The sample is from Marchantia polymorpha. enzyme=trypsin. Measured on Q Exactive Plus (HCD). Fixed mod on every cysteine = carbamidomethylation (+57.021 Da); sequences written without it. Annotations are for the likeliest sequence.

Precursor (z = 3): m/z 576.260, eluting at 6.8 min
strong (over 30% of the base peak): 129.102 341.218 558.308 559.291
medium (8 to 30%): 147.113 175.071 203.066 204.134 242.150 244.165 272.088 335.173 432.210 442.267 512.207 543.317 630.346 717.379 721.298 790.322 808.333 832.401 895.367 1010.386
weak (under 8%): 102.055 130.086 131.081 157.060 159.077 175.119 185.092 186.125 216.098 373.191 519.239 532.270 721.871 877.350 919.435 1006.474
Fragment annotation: [(147.113, "y1 +K"), (244.165, "y2 +P"), (341.218, "y3 +P"), (442.267, "y4 +T"), (543.317, "y5 +T"), (630.346, "y6 +S"), (717.379, "y7 +S"), (832.401, "y8 +D"), (919.435, "y9 +S"), (1006.474, "y10 +S"), (432.210, "b4"), (519.239, "b5 +S"), (721.298, "b7 +SD"), (808.333, "b8 +S"), (895.367, "b9 +S"), (1010.386, "b10 +D"), (129.102, "y1-H2O"), (130.086, "y1-NH3"), (790.322, "b8-H2O"), (877.350, "b9-H2O"), (157.060, "int(SS-H2O)"), (175.071, "int(SS)"), (203.066, "int(SD)"), (102.055, "immonium E")]
Match: KSSESSDSSDSSTTPPK 0.99
PTMs: none; Formula: C67H111N19O34; Explained intensity: 55%; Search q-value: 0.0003; Neutral mass: 1725.758 Da; Stretches of unproven order: K1-E4, S6-D7